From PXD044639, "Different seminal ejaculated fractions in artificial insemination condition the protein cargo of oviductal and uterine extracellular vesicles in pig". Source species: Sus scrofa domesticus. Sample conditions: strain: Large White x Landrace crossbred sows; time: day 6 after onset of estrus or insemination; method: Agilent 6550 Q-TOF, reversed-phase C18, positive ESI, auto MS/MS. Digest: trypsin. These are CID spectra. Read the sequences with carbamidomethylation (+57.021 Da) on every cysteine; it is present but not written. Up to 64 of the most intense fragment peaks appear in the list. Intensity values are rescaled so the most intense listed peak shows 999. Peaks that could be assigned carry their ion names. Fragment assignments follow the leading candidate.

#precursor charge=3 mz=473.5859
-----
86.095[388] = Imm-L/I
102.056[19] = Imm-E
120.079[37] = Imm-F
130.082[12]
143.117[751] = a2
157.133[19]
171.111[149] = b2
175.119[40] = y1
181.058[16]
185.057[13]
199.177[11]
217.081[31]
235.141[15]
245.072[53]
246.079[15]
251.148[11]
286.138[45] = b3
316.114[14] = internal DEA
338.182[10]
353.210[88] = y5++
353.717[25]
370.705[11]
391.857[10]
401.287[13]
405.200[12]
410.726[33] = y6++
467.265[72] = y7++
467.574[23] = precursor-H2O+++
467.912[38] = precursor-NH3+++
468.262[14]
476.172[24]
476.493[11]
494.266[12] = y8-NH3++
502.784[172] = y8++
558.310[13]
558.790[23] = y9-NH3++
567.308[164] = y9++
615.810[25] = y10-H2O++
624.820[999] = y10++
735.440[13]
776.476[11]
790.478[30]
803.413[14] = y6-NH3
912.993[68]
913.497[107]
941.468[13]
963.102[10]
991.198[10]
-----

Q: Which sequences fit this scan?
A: GLDEAIDFINRR
Assignment confidence: 0.99
Alternative assignments: n/a

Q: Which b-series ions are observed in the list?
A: b2 and b3.